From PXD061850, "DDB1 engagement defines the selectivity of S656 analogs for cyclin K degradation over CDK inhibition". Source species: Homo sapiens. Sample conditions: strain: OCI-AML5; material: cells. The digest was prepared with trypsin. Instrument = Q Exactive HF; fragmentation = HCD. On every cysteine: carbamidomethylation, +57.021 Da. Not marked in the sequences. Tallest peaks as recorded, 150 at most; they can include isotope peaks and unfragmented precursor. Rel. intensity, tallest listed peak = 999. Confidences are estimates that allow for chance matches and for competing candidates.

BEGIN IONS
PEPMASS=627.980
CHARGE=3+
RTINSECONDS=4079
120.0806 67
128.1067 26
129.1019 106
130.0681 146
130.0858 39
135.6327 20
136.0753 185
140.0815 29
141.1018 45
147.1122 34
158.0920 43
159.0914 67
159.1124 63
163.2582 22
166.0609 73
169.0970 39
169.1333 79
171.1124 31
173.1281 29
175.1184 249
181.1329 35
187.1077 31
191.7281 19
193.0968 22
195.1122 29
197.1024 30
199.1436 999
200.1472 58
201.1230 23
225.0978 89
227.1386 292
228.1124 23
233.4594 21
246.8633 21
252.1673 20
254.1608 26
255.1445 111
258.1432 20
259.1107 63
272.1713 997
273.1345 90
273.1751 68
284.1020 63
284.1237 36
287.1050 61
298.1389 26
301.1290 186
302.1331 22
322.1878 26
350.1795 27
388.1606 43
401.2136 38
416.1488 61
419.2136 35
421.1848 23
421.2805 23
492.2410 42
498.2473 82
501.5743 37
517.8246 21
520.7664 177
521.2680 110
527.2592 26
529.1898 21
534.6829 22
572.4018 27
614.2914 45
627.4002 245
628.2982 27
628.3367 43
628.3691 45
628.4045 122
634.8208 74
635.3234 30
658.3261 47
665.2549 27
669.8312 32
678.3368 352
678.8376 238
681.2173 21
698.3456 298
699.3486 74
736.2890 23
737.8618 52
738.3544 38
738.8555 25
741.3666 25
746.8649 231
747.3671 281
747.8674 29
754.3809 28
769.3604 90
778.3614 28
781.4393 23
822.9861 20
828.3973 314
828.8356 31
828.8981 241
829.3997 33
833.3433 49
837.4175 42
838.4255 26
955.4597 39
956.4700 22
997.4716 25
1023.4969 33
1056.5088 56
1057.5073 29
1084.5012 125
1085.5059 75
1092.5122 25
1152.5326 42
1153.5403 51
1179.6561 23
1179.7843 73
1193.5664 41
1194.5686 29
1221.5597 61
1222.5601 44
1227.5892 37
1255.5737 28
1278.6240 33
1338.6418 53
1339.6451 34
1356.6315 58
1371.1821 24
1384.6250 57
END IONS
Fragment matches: 175.1184 -> y1+ +R, 272.1713 -> y2+ +P, 401.2136 -> y3+ +E, 698.3456 -> y6+ +PAE, 520.7664 -> y8++ +WR, 634.8208 -> y10++ +VE, 678.3368 -> y11++ +S, 746.8649 -> y12++ +H, 498.2473 -> y12+++, 828.3973 -> y13++ +Y, 227.1386 -> b2+ +[+26.0157]-SL, 527.2592 -> b4+ +YH, 614.2914 -> b5+ +S, 741.3666 -> b12++, 158.0920 -> y1-NH3+, 254.1608 -> y2-H2O+, 255.1445 -> y2-NH3+, 837.4175 -> y7-NH3+, 419.2136 -> y7-NH3++, 1023.4969 -> y8-NH3+, 1152.5326 -> y9-NH3+, 1338.6418 -> y11-NH3+, 737.8618 -> y12-H2O++, 738.3544 -> y12-NH3++, 199.1436 -> a2+, 141.1018 -> PA-CO internal, 159.1124 -> SV-CO internal, 169.0970 -> PA internal, 187.1077 -> SV internal, 197.1024 -> HS-CO internal, 225.0978 -> HS internal, 273.1345 -> YH-CO internal, 298.1389 -> PAE internal, 301.1290 -> YH internal, 388.1606 -> YHS internal, 136.0753 -> imm Y, 159.0914 -> imm W, 200.1472 -> a2+ iso1, 273.1751 -> y2+ iso1, 302.1331 -> YH internal iso1, 521.2680 -> y8++ iso1, 635.3234 -> y10++ iso1, 678.8376 -> y11++ iso1, 699.3486 -> y6+ iso1, 738.8555 -> y12-NH3++ iso1, 747.3671 -> y12++ iso1, 747.8674 -> y12++ iso2, 828.8981 -> y13++ iso1, 829.3997 -> y13++ iso2, 838.4255 -> y7-NH3+ iso1, 1153.5403 -> y9-NH3+ iso1, 1339.6451 -> y11-NH3+ iso1
Possible identities:
1. [+26.0157]-SLYHSVEWRPAEEPR | 0.85
Monoisotopic mass: 1880.9169 Da; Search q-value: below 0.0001; Protein match: Procollagen galactosyltransferase 1 (COLGALT1, Q8NBJ5); Residues whose order the peaks leave open: S1-L2, V6-E7, W8-R9, P10-E12